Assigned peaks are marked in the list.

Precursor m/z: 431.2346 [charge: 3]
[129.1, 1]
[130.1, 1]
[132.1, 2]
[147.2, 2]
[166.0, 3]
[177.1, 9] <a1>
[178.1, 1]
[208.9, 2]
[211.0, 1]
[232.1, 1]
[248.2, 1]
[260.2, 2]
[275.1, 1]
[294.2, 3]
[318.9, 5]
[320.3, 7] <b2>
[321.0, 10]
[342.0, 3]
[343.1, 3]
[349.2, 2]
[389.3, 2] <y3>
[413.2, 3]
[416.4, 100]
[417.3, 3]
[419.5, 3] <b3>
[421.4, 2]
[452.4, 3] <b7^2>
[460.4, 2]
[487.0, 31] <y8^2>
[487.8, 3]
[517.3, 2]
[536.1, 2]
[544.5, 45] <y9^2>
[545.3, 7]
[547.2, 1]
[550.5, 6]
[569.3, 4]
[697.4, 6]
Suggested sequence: (+57.02)-FDVQLKDLEK - strong, 85%
Formula: C58H94N14O19
Share of listed intensity explained: 35%
Bonds covered: 4 of 9
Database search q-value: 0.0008
Protein match: Small ribosomal subunit protein uS8 (RPS15A, P62244)
Location: 79-88
Species: Homo sapiens
Measured neutral mass: 1290.682 Da

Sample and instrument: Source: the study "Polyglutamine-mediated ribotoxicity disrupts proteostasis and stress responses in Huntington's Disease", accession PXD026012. Species listed for the study: Homo sapiens and Mus musculus. Recorded for this sample: method: CID, ion trap MS/MS peak list (MaxQuant). The digesting enzyme was trypsin. The fragment scans are low resolution (about ±0.5 m/z).